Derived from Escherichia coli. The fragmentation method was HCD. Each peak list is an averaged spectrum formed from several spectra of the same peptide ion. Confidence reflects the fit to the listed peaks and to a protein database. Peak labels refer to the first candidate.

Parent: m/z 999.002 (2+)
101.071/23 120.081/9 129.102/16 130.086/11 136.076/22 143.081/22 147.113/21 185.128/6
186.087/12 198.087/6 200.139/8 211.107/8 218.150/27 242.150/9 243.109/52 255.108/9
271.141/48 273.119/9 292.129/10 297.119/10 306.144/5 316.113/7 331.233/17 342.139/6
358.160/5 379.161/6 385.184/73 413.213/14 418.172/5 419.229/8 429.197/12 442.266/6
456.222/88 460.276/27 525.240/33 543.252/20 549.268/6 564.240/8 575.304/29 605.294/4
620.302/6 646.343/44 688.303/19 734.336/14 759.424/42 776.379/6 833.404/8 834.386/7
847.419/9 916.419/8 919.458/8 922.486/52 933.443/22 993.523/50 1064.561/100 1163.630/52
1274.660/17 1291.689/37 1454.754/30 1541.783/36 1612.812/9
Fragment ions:
| m/z | ion |
|---|---|
| 147.11 | y1 |
| 218.15 | y2 |
| 331.23 | y3 |
| 460.28 | y4 |
| 575.30 | y5 |
| 646.34 | y6 |
| 759.42 | y7 |
| 922.49 | y8 |
| 993.52 | y9 |
| 1064.56 | y10 |
| 1163.63 | y11 |
| 1291.69 | y12 |
| 1454.75 | y13 |
| 1541.78 | y14 |
| 1612.81 | y15 |
| 143.08 | b1 |
| 271.14 | b2 |
| 385.18 | b3 |
| 456.22 | b4 |
| 543.25 | b5 |
| 933.44 | b8 |
| 129.10 | y1-H2O |
| 130.09 | y1-NH3 |
| 200.14 | y2-H2O |
| 442.27 | y4-H2O |
| 1274.66 | y12-NH3 |
| 919.46 | y17-NH3++ |
| 525.24 | b5-H2O |
| 688.30 | b6-H2O |
| 916.42 | b8-NH3 |
| 185.13 | internal LA |
| 186.09 | internal NA |
| 242.15 | internal VAA |
| 243.11 | internal QN |
| 255.11 | internal NAS-H2O |
| 273.12 | internal NAS |
| 292.13 | internal YQ |
| 306.14 | internal AAY |
| 316.11 | internal ADE |
| 358.16 | internal DEI |
| 379.16 | internal SYQ |
| 419.23 | internal AAYL |
| 429.20 | internal LADE |
| 101.07 | imm(Q) |
| 136.08 | imm(Y) |
Plausible peptides:
1. [+43.0058]-VQNASYQVAAYLADEIAK	0.99
Elemental formula: C88H137N23O30
Calculated mass: 1995.9902 Da
Bonds covered: 17 of 17
Order not fixed by the main ion series: none